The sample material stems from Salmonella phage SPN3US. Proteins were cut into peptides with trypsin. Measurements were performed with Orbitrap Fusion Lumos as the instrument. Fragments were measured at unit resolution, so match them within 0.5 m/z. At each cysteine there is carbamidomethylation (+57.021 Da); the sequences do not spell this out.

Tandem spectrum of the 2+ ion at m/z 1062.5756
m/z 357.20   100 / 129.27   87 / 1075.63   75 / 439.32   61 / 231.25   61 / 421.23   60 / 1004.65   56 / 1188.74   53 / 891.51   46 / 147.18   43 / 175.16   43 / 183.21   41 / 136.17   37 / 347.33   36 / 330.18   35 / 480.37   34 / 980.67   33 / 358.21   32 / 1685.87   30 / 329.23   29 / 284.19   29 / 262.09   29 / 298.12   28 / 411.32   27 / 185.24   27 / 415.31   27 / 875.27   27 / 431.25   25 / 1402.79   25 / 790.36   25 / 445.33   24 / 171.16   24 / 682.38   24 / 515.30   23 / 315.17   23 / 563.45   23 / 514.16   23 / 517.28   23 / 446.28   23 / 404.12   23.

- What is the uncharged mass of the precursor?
  2123.137 Da, the result of (m/z minus 1.00728) times 2.

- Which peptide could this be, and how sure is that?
    KYFPDATILALTTNEVTAR	very high

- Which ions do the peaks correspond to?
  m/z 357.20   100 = unknown / 129.27   87 = unknown / 1075.63   75 = y(10) / 439.32   61 = b(3) / 231.25   61 = unknown / 421.23   60 = b(3)-H2O / 1004.65   56 = y(9) / 1188.74   53 = y(11) / 891.51   46 = y(8) / 147.18   43 = unknown / 175.16   43 = y(1) / 183.21   41 = unknown / 136.17   37 = imm Y / 347.33   36 = y(3) / 330.18   35 = unknown / 480.37   34 = unknown / 980.67   33 = unknown / 358.21   32 = unknown / 1685.87   30 = y(16) / 329.23   29 = y(3)-H2O / 284.19   29 = unknown / 262.09   29 = unknown / 298.12   28 = unknown / 411.32   27 = a(3) / 185.24   27 = unknown / 415.31   27 = unknown / 875.27   27 = unknown / 431.25   25 = unknown / 1402.79   25 = y(13) / 790.36   25 = y(7) / 445.33   24 = unknown / 171.16   24 = unknown / 682.38   24 = unknown / 515.30   23 = unknown / 315.17   23 = unknown / 563.45   23 = unknown / 514.16   23 = unknown / 517.28   23 = unknown / 446.28   23 = y(4) / 404.12   23 = unknown.

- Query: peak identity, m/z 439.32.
  The peak at m/z 439.32 is the ion b(3), which here means the first 3 residues (KYF), charge 1+.